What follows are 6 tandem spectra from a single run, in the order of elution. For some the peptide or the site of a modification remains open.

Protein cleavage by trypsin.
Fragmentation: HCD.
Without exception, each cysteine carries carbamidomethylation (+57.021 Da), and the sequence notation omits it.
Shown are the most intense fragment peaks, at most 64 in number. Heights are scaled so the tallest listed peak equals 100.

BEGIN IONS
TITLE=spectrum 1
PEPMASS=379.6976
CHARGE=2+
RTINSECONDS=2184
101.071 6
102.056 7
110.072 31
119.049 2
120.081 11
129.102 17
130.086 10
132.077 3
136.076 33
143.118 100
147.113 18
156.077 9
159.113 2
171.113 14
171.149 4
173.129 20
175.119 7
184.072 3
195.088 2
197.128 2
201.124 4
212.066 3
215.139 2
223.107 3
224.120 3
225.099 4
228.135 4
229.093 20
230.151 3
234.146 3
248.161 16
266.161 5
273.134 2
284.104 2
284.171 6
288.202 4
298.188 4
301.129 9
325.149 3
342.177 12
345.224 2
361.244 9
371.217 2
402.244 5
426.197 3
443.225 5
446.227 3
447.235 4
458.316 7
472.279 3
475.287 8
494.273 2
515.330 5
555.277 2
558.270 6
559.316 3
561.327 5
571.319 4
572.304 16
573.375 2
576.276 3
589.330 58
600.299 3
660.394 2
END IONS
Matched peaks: no ion series assigned
Match: not identified
Observed mass: 757.381 Da

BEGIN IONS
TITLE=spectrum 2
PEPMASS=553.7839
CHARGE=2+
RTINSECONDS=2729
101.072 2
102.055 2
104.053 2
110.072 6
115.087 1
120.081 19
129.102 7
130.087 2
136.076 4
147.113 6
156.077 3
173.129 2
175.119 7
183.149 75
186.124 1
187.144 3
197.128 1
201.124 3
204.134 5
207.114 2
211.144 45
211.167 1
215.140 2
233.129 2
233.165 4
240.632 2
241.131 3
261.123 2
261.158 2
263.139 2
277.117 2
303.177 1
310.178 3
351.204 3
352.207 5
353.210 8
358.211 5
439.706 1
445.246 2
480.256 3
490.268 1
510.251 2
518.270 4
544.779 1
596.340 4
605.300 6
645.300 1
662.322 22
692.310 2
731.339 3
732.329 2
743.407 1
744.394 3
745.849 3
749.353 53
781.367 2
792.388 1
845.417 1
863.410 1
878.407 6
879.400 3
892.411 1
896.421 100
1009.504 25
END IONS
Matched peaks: 101.072 [imm(Q)], 120.081 [imm(F)], 175.119 [y1], 183.149 [a2], 211.144 [b2], 233.165 [LF-CO internal], 261.158 [LF internal], 303.177 [y2], 358.211 [b3], 439.706 [y8-H2O^2], 445.246 [b4], 518.270 [y4], 544.779 [parent-H2O^2], 605.300 [y5], 645.300 [y6-NH3], 662.322 [y6], 731.339 [y7-H2O], 732.329 [y7-NH3], 749.353 [y7], 878.407 [y8-H2O], 879.400 [y8-NH3], 896.421 [y8], 1009.504 [y9]
Match: PLFSGSSQQR
Probability correct: 0.99
Bonds covered: 8 of 9
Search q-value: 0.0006
Observed mass: 1105.553 Da

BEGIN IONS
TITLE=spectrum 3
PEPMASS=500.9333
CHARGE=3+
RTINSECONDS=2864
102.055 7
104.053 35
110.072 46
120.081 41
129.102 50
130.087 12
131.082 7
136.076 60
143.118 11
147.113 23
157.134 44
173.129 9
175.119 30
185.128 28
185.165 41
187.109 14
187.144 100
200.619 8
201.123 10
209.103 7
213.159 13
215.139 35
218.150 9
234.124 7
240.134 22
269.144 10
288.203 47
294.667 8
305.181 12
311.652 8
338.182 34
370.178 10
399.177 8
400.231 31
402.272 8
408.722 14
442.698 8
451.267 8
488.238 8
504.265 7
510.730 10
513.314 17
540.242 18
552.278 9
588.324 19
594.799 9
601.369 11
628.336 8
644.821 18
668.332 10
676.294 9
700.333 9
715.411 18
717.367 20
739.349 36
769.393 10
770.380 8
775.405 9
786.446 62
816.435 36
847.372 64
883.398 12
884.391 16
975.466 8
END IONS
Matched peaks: 102.055 [imm(E)], 175.119 [y1], 185.165 [a2], 213.159 [b2], 488.238 [y8^2], 644.821 [y11^2], 847.372 [y7], 975.466 [y8]
Match: LVAIEKPECTGQR
Probability correct: 0.55
Observed mass: 1499.778 Da

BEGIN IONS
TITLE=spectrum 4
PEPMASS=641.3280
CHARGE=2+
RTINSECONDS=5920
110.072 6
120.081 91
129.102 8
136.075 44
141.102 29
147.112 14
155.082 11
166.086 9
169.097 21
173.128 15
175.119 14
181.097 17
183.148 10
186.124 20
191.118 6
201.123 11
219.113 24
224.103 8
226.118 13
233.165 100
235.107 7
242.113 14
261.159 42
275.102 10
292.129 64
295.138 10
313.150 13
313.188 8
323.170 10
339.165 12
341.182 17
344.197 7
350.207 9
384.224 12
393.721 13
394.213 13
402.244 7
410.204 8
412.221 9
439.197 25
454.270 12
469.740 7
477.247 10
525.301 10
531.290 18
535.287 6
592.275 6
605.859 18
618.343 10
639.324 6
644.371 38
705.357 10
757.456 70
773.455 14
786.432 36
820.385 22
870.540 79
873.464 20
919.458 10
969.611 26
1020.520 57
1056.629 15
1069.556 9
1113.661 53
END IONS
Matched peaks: 120.081 [imm(F)], 129.102 [y1-H2O], 147.112 [y1], 233.165 [a2], 261.159 [b2], 344.197 [b3-H2O], 477.247 [y4], 592.275 [y5], 705.357 [y6], 820.385 [y7], 919.458 [y8]
Match: IFTVDLDGCIK isolated at M+1
Probability correct: 0.90
Bonds covered: 7 of 10
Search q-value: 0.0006
Observed mass: 1280.641 Da (M+1 peak)

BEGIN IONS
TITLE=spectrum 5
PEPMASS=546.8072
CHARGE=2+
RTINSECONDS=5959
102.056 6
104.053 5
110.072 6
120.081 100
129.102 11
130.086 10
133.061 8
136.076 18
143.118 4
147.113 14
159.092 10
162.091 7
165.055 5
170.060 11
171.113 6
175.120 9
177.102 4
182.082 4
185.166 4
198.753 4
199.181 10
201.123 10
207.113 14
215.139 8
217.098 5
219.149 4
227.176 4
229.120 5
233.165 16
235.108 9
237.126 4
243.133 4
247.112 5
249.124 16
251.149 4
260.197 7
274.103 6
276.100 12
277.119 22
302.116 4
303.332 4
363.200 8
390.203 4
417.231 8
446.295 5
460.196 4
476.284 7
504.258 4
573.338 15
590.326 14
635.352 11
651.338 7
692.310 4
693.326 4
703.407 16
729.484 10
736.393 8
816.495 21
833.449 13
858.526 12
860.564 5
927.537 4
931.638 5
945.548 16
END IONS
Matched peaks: 102.056 [imm(E)], 120.081 [imm(F)], 175.120 [y1], 249.124 [a2], 277.119 [b2], 363.200 [y3], 390.203 [b3], 476.284 [y4], 590.326 [y5], 703.407 [y6], 816.495 [y7]
Match: FELLNLTSR
Probability correct: 0.99
Bonds covered: 6 of 8
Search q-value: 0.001
Observed mass: 1091.600 Da

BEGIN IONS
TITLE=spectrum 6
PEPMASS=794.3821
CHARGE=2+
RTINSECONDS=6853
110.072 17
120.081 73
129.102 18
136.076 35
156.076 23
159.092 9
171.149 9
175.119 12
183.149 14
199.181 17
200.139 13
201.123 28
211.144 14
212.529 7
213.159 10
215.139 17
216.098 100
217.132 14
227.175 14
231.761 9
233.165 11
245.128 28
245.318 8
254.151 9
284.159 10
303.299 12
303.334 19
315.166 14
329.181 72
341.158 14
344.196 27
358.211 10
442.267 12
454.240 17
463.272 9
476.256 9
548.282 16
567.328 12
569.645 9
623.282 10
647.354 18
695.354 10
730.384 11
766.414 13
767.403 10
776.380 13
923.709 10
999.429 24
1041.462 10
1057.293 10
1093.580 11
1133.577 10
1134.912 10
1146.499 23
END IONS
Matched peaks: 110.072 [imm(H)], 120.081 [imm(F)], 156.076 [y1], 199.181 [LL-CO internal], 216.098 [b2], 227.175 [LL internal], 329.181 [b3], 341.158 [y3], 442.267 [b4], 454.240 [y4], 567.328 [y5], 999.429 [y9], 1146.499 [y10]
Match: TNLLFSDDDILNAH
Probability correct: 0.99
Bonds covered: 8 of 13
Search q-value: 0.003
Observed mass: 1586.750 Da